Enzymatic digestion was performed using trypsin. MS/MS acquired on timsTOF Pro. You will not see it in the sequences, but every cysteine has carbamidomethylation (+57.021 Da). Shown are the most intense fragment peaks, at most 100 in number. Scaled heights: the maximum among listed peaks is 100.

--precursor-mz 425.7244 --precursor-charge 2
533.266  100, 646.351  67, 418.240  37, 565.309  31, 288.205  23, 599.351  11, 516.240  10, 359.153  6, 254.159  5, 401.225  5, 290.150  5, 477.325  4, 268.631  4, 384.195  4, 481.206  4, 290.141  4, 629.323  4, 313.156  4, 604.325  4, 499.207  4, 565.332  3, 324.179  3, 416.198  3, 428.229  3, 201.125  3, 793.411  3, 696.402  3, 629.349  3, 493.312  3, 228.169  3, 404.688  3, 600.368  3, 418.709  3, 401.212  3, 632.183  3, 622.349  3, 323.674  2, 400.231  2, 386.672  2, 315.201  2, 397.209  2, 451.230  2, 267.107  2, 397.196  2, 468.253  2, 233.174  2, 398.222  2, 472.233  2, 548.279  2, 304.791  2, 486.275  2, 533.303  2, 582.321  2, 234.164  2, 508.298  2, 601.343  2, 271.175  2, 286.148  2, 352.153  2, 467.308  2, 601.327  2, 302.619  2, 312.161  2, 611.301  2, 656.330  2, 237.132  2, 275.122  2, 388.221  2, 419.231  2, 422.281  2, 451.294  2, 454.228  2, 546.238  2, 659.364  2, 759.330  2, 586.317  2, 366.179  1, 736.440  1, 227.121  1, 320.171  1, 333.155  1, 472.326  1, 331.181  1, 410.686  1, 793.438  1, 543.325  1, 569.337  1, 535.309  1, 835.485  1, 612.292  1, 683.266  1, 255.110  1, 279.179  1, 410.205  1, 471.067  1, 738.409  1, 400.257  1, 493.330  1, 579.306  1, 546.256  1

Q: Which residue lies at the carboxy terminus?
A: The residue is arginine (R).

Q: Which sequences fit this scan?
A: GFIDKDR
Confidence in the match: confident

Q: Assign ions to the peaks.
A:
- y2, 290.150
- y5^2, 323.674
- DKD internal, 359.153
- y6^2, 397.209
- y3-18, 400.231
- y3-17, 401.212
- y3, 418.240
- y4-17, 516.240
- y4, 533.266
- y5-17, 629.323
- y5, 646.351
- y6, 793.411